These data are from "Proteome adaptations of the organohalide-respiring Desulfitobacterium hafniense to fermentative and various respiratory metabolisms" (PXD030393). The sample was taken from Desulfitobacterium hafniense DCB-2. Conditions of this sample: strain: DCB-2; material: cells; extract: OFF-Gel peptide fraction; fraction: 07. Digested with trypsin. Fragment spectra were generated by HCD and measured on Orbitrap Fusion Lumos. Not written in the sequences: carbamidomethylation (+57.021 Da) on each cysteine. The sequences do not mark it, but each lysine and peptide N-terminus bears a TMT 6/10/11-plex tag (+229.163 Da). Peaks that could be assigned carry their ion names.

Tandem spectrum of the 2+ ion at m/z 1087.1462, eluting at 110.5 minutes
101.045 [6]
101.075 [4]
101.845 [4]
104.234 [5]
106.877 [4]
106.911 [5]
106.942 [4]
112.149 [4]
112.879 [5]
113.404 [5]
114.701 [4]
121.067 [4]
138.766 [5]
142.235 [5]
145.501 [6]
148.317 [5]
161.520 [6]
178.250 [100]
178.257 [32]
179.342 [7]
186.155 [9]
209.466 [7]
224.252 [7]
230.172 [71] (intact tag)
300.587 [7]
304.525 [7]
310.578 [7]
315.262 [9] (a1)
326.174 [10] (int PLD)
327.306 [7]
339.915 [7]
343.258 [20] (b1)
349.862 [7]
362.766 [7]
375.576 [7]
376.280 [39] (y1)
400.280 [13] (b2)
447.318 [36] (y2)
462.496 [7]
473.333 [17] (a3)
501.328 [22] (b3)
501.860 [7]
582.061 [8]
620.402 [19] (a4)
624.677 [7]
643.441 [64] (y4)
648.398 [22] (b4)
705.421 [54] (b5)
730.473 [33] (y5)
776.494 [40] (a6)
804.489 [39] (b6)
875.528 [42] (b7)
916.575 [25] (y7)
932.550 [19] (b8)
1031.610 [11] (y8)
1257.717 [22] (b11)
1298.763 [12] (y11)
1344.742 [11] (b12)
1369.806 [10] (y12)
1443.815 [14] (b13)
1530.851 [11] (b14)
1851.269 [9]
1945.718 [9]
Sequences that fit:
1. LGTFGVAGPLDSVSPVAK - firm, 99%
Molecular formula: C94[13C]8H167N21[15N]2O28 | Theoretical neutral mass: 2172.2560 Da | Error: +10.0 ppm | Share of listed intensity explained: 66% | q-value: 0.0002 | Organism: Desulfitobacterium hafniense | Precursor neutral mass: 2172.278 Da